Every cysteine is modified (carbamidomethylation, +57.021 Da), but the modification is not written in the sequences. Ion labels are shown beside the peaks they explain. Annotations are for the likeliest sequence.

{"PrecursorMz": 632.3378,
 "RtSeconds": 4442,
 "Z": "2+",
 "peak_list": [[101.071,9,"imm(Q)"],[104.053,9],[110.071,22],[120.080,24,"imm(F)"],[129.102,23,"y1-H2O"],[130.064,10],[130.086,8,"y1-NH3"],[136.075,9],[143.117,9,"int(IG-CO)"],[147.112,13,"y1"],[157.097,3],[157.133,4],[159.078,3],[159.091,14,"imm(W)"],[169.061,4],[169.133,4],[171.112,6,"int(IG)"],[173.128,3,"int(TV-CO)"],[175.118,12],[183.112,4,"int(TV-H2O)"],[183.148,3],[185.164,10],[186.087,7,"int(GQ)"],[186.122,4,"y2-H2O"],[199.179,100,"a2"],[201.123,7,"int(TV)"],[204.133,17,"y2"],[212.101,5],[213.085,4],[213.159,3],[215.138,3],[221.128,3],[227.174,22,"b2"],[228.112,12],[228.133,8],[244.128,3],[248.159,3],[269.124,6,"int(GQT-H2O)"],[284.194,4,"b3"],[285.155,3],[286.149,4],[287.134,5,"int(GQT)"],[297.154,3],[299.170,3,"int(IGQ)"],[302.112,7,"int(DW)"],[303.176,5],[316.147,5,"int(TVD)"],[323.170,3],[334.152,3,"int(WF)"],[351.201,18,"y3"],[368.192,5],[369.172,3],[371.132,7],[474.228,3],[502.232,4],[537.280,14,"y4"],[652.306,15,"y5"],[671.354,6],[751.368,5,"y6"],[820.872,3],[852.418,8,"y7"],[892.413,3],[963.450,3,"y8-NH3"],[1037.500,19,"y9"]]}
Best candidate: LIGQTVDWFGK - confident
Chemical formula: C60H90N14O16
Precursor mass error: -3.9 ppm
Share of listed intensity explained: 67%
Bonds covered: 9 of 10
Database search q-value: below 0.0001
Protein match: Plastocyanin-like domain-containing protein (NITMOv2_3660, A0A0K2GHG0)
Residues: 568-578
Observed mass: 1262.661 Da
Order not shown by the fragments: none

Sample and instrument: Derived from Nitrospira moscoviensis. Sample conditions: run type: fraction series; strain: M-1; genome: NZ_CP011801.1; material: cells; medium: NOB mineral salts medium with nitrite; setting: membrane bioreactor, steady state; extract: soluble protein fraction, high pH reversed-phase fractionated; fraction: high pH fraction 6. Protease: trypsin. Acquired on Q Exactive.